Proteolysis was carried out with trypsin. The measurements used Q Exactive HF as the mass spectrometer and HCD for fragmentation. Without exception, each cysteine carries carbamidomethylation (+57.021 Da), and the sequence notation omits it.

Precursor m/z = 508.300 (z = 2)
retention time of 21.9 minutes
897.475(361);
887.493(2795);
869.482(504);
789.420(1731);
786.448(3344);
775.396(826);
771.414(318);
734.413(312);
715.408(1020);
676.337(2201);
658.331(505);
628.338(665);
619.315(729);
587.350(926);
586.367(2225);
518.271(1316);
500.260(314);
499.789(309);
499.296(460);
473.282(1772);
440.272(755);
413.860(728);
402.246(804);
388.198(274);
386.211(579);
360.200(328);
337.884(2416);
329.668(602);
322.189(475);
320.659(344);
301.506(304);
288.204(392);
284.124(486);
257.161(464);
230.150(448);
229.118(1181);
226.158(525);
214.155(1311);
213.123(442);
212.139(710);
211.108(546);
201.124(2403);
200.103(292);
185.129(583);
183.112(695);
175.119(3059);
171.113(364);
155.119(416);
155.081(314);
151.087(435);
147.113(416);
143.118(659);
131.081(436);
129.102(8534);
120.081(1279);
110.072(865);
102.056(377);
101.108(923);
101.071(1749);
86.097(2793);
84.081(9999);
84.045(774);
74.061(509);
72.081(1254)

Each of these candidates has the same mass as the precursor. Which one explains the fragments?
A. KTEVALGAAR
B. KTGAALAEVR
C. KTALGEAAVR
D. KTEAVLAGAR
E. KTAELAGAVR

KTAELAGAVR, labeled E. Compare the matched b and y ions: 4 for A, 5 for B, 5 for C, 5 for D and 8 for E.

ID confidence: 99%
Peaks accounted for: {"84.081": "Imm-K-17", "786.448": "y8", "175.119": "y1", "887.493": "y9", "86.097": "Imm-L/I", "586.367": "y6", "473.282": "y5", "72.081": "Imm-V", "715.408": "y7", "101.108": "a1", "402.246": "y4", "84.045": "Imm-E-18", "212.139": "b2-18", "74.061": "Imm-T", "869.482": "y9-18", "257.161": "y2-17", "499.296": "prec-18^2", "230.150": "b2", "213.123": "b2-17", "102.056": "Imm-E", "499.789": "prec-17^2", "200.103": "AGA internal"}
Likely also present: EVLGTSAANR (2+), giving b2 229.118, y3 360.200, y5 518.271, y6 619.315, y7 676.337, y8 789.420